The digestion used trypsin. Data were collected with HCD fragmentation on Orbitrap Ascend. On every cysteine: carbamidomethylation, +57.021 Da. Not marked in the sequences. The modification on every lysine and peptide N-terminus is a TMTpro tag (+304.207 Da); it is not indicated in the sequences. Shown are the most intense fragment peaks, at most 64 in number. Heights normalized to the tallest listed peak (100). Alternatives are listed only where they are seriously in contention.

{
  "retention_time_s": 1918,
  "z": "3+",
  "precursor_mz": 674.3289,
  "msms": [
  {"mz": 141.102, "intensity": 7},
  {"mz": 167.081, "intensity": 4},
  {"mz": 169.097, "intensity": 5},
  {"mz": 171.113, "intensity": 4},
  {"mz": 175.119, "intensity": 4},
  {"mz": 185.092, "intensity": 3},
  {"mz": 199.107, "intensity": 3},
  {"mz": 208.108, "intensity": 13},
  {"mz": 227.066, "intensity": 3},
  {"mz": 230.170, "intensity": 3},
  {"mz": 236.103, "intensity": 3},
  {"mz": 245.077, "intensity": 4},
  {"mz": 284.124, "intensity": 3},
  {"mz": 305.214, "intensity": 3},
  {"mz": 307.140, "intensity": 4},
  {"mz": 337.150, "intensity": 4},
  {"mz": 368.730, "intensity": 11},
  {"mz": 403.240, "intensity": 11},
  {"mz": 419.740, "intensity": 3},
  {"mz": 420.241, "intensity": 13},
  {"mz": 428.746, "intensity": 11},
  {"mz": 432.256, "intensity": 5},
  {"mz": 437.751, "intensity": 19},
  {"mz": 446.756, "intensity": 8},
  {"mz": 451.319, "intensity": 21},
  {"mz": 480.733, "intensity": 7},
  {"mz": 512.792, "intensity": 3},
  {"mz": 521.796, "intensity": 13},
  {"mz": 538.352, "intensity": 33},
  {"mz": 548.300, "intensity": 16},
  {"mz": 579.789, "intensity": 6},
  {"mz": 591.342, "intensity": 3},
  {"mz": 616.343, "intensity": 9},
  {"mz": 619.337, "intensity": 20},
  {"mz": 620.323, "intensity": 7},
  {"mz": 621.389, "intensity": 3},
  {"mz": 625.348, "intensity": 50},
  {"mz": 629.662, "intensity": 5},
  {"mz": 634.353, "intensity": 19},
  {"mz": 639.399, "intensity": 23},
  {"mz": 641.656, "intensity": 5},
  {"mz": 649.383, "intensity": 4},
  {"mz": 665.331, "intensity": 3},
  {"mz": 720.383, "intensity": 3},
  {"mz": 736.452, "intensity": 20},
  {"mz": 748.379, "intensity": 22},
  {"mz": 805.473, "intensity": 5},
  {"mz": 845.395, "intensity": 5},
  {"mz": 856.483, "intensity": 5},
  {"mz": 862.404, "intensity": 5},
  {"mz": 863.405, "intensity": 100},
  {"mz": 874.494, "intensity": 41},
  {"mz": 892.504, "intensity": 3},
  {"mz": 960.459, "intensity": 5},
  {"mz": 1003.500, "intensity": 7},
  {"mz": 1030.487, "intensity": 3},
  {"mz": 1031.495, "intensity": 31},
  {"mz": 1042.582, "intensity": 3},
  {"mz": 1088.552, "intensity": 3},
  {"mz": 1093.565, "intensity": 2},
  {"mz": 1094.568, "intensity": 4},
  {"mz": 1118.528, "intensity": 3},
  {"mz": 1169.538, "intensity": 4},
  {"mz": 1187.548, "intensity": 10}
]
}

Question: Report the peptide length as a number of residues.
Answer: The peptide is 13 residues long.

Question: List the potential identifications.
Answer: DQAEDPASS(ph)PTSK
Reliability: very strong
Not ruled out: nothing close

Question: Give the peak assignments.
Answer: 141.102 (int(PA-CO)); 169.097 (int(PA)); 171.113 (int(PT-CO)); 199.107 (int(PT)); 227.066 (int(ED-H2O)); 245.077 (int(ED)); 284.124 (int(DPA)); 305.214 (intact tag); 368.730 (y4^2); 403.240 (y5-H3PO4^2); 420.241 (b1); 446.756 (y6-H3PO4^2); 451.319 (y1); 538.352 (y2); 548.300 (b2); 579.789 (y8^2); 591.342 (a3); 619.337 (b3); 621.389 (y3-H2O); 639.399 (y3); 720.383 (a4); 736.452 (y4); 748.379 (b4); 805.473 (y5-H3PO4); 845.395 (b5-H2O); 863.405 (b5); 892.504 (y6-H3PO4); 960.459 (b6); 1003.500 (a7); 1031.495 (b7); 1118.528 (b8); 1187.548 (b9-H3PO4)

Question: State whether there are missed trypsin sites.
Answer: None.

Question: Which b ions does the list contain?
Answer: b1, b2, b3, b4, b5, b6, b7 and b8.

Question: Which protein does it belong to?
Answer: Transmembrane protein 132E (TMEM132E, Q6IEE7), residues 997 to 1009.